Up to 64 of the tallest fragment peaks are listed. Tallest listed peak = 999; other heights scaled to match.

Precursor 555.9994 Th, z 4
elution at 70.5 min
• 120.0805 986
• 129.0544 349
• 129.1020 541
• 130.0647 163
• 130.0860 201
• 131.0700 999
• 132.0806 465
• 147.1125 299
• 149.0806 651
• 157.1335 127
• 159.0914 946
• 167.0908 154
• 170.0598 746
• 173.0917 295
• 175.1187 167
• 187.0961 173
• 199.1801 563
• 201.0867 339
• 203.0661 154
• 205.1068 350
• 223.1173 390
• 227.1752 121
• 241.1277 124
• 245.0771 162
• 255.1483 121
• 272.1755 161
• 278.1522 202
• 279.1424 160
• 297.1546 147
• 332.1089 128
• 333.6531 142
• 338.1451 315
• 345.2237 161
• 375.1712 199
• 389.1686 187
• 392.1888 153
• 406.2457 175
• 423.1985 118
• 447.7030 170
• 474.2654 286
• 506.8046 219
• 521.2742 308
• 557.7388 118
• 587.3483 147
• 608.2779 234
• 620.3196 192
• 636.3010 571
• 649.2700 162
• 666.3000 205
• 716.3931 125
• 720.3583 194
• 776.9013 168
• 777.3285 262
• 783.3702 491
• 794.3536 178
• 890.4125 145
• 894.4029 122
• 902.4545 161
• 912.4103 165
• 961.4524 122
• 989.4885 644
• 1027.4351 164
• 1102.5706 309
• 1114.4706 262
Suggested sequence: WLDHNQLAESDEFDDKMK
Match confidence: confident, 99%
Also possible: none found
Modifications: none
Mass error: -4.9 ppm
Intensity explained: 43%
Backbone bonds with an ion: 11 of 17
From protein: Uncharacterized protein (AXG93_3506s1130, A0A176VKF2)
Position in protein: 586-603
Taxon: Marchantia polymorpha
Peptide ends: one end was not made by the enzyme
Residues the ladder does not order: W1-N5, L7-E9
Fragment annotation:
120.0805: imm F
129.1020: y1-H2O+
130.0860: y1-NH3+
147.1125: y1+
159.0914: imm W
272.1755: a2+
278.1522: y2+
332.1089: internal-ESD
333.6531: b5++
375.1712: internal-DKM
389.1686: b6-NH3++
392.1888: y6++
406.2457: y3+
447.7030: y7-H2O++
521.2742: y4+
557.7388: y9++
636.3010: y5+
649.2700: b5-NH3+
666.3000: b5+
777.3285: b6-NH3+
783.3702: y6+
794.3536: b6+
890.4125: b7-NH3+
894.4029: y7-H2O+
912.4103: y7+
961.4524: b8-NH3+
1027.4351: y8+
1114.4706: y9+

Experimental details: Origin (species): Marchantia polymorpha. Peptides were generated by digestion with trypsin. These are HCD spectra acquired on Orbitrap Exploris 480.